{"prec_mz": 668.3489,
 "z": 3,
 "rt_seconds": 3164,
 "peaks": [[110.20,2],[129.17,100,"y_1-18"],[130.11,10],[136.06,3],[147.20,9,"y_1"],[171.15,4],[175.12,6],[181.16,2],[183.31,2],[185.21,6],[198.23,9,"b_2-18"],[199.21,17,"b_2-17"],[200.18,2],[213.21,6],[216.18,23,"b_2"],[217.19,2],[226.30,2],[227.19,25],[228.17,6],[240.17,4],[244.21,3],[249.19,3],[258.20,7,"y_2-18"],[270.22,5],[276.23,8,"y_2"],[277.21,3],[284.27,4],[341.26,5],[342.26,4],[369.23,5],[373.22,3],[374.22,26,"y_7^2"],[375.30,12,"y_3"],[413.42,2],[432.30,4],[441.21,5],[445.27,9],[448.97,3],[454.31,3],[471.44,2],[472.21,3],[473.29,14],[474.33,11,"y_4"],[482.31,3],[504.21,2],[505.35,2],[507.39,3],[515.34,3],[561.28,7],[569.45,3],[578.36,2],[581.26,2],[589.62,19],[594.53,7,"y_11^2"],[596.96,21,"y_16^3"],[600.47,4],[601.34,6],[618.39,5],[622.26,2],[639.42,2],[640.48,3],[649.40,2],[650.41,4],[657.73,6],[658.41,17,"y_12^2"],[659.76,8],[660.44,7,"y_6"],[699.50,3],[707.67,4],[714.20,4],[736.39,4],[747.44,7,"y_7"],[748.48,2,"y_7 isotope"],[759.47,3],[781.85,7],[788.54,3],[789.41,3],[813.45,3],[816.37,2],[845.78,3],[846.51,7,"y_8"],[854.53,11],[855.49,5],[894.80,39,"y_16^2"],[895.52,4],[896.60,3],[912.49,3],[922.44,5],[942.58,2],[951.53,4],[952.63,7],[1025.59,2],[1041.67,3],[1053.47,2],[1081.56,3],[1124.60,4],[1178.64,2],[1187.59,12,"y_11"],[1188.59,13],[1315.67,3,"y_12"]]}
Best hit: SKPEFVKPEDVSADVVEK
Certainty: high
Molecular formula: C89H143N21O31
Cleavages seen: 10 of 17
Observed mass: 2002.025 Da
Cleavage: one end was not made by the enzyme

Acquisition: The sample derives from Salmonella phage SPN3US. Sample conditions: material: cells; medium: M9CA medium with glucose. enzyme=trypsin. The spectra were recorded on Orbitrap Fusion Lumos. The fragment scans are low resolution (about ±0.5 m/z).